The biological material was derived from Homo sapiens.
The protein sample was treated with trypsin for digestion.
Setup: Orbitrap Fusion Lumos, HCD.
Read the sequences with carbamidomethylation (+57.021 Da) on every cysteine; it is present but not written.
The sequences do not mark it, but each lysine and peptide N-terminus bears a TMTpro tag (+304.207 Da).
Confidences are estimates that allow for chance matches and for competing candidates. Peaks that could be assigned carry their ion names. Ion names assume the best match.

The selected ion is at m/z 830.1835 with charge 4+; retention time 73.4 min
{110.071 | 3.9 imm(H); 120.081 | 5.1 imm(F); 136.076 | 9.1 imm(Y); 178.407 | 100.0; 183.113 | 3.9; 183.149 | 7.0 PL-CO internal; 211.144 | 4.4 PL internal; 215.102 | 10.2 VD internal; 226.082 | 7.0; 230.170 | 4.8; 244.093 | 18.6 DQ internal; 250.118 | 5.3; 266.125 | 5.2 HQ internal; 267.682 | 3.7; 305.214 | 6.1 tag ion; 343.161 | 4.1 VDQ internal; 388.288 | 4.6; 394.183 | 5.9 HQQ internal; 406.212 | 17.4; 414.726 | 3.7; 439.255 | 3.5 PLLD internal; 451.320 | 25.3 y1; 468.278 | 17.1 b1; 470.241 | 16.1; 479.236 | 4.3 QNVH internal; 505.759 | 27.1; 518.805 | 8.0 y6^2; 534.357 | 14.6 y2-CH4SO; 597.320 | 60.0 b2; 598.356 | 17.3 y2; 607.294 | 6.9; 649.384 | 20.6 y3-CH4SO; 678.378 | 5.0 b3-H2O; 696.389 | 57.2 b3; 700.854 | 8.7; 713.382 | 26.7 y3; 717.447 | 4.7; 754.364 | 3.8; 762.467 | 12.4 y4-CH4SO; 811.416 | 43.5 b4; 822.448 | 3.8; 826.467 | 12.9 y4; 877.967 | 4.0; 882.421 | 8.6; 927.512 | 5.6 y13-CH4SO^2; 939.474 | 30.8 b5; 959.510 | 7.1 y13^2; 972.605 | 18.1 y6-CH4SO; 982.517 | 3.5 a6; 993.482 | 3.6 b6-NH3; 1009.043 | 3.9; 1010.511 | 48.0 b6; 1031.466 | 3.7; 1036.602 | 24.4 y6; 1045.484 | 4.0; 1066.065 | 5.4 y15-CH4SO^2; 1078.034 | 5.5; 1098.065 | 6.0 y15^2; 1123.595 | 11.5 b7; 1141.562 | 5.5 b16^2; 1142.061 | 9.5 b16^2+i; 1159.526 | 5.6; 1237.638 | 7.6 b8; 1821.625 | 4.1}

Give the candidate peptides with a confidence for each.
{"YEVDQALNYFQNVHQQPLLDM[Oxidation]K": "99%"}

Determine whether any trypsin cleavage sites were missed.
None were missed.

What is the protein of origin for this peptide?
Kelch-like protein 15 (KLHL15, Q96M94), residues 250 to 271.

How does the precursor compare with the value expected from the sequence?
Compared with the calculated m/z (830.1835), the error amounts to 0.0 ppm.